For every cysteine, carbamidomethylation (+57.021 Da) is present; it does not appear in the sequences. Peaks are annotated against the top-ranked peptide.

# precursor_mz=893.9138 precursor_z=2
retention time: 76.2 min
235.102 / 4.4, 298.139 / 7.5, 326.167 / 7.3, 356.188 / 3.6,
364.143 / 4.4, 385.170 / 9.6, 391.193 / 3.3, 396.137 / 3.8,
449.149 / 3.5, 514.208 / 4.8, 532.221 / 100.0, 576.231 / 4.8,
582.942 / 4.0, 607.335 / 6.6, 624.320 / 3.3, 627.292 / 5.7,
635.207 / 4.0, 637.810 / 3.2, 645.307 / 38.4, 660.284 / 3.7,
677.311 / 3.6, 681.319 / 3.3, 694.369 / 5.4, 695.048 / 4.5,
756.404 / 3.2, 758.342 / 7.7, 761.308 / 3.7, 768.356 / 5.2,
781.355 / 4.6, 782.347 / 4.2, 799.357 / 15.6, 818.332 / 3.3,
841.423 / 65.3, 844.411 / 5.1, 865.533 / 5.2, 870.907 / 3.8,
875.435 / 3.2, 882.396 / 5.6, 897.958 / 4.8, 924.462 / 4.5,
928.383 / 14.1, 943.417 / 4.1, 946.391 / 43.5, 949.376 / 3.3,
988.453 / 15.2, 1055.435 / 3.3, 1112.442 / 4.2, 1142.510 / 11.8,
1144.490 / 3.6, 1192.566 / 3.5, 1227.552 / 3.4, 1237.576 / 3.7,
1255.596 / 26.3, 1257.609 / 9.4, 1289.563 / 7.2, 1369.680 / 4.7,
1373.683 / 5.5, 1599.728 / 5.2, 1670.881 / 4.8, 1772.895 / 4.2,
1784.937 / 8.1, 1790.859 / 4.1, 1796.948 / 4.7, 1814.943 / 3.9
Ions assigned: 298.14 internal-PAE; 326.17 internal-PID; 385.17 b4+; 449.15 internal-DWM[Oxidation]; 514.21 y5-H2O+; 532.22 y5+; 627.29 y6-H2O+; 645.31 y6+; 799.36 b7+; 841.42 y8+; 882.40 b8-CH4SO+; 924.46 y9-CH4SO+; 928.38 b8-H2O+; 946.39 b8+; 988.45 y9+; 1142.51 b10+; 1237.58 b11-H2O+; 1255.60 b11+; 1289.56 y11+
Top hit: GETPIDWM[Oxidation]PVLPAESE
P(correct): 90%
Theoretical neutral mass: 1785.8131 Da
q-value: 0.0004
Order not shown by the fragments: G1-P4, D6-W7, P9-V10, P12-E16

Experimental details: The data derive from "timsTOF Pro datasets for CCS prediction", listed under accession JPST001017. In terms of species, the sample is from Escherichia coli. Experimental condition: run type: fraction series; extract: tryptic digest, SCX StageTip fractionation; fraction: SCX fraction 1. Proteolytic enzyme: trypsin. Recorded on timsTOF Pro.